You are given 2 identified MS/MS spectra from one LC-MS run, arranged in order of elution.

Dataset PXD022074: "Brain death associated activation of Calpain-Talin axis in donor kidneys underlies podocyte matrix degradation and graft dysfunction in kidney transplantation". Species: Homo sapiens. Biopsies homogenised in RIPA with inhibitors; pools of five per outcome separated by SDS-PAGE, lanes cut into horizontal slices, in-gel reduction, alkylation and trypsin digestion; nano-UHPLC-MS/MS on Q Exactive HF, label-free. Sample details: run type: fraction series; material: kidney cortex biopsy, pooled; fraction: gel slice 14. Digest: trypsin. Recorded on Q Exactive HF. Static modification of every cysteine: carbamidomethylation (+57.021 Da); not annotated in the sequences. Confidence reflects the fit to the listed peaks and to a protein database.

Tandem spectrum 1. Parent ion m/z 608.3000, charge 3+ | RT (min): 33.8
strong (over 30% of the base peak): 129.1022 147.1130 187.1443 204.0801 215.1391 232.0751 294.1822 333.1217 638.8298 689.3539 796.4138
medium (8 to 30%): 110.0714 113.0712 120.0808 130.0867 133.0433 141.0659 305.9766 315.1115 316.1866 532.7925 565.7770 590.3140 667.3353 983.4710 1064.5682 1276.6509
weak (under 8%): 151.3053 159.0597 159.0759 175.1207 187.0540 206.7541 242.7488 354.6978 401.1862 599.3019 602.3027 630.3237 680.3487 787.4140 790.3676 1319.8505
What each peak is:
- 147.1130: y1 +K
- 294.1822: y2 +F
- 1064.5682: y8
- 532.7925: y8++
- 590.3140: y9++ +D
- 1276.6509: y10 +P
- 638.8298: y10++
- 689.3539: y11++ +T
- 796.4138: y13++ +TI
- 232.0751: b2 +CA
- 333.1217: b3 +T
- 129.1022: y1-H2O
- 130.0867: y1-NH3
- 630.3237: y10-NH3++
- 680.3487: y11-H2O++
- 787.4140: y13-H2O++
- 315.1115: b3-H2O
- 133.0433: a1
- 204.0801: a2
- 602.3027: p-H2O+++
- 187.1443: internal TI-CO
- 215.1391: internal TI
- 316.1866: internal TIT
- 120.0808: Imm-F
First choice: CATITPDEKRVEEFK
Confidence: 90%
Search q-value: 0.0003 | Protein match: Isocitrate dehydrogenase [NADP] cytoplasmic (IDH1, O75874) | Position in protein: 73-87 | Precursor neutral mass: 1821.878 Da

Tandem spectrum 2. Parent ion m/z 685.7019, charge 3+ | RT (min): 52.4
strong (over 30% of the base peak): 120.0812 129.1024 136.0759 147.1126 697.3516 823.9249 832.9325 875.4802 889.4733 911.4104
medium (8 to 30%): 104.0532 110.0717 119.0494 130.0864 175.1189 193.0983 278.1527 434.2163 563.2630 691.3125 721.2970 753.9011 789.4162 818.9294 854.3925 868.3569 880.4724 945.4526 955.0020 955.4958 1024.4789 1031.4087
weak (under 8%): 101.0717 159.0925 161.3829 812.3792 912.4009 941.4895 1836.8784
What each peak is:
- 147.1126: y1 +K
- 278.1527: y2 +M
- 697.3516: b12++
- 753.9011: b13++ +L
- 789.4162: b14++ +A
- 832.9325: b15++ +S
- 889.4733: b16++ +I
- 955.0020: b17++ +M
- 129.1024: y1-H2O
- 130.0864: y1-NH3
- 941.4895: y17-NH3++
- 175.1189: b3-H2O++
- 823.9249: b15-H2O++
- 880.4724: b16-H2O++
- 104.0532: Imm-M
- 955.4958: b17++ iso1
First choice: RLPELTPAERDDLASIMK
Confidence: 90%
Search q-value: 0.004 | Protein match: Galactose-1-phosphate uridylyltransferase (GALT, P07902) | Position in protein: 263-280 | Precursor neutral mass: 2054.084 Da